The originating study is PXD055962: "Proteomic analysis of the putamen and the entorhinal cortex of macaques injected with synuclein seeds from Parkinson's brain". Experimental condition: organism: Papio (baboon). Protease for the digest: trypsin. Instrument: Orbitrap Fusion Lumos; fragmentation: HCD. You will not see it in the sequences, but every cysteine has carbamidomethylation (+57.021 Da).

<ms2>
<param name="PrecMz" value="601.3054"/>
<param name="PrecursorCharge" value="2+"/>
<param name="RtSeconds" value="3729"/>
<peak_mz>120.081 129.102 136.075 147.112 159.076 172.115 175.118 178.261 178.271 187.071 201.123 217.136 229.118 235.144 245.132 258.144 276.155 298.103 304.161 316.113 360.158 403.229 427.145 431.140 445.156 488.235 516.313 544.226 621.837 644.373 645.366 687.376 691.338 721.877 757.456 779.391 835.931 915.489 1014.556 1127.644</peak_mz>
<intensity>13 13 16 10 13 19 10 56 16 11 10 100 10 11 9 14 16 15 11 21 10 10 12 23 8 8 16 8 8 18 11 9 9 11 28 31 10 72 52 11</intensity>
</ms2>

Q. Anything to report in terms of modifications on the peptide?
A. Yes, it has acetylation on the N-terminus.

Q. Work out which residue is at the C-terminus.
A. Arginine, R.

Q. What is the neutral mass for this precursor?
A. 1200.596 Da, obtained as 2 × (m/z − 1.00728).

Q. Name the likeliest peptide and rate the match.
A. [Acetyl]-ADSELQLVER
Assignment confidence: 99%

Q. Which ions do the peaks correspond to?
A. {"175.118": "y1", "298.103": "b3-H2O", "304.161": "y2", "316.113": "b3", "403.229": "y3", "427.145": "b4-H2O", "445.156": "b4", "516.313": "y4", "644.373": "y5", "757.456": "y6"}

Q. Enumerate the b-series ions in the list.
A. b3 and b4.

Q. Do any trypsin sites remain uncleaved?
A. No, none.

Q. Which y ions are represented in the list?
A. y1, y2, y3, y4, y5 and y6.

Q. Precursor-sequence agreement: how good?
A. The error is -2.0 ppm relative to the theoretical m/z of 601.3066.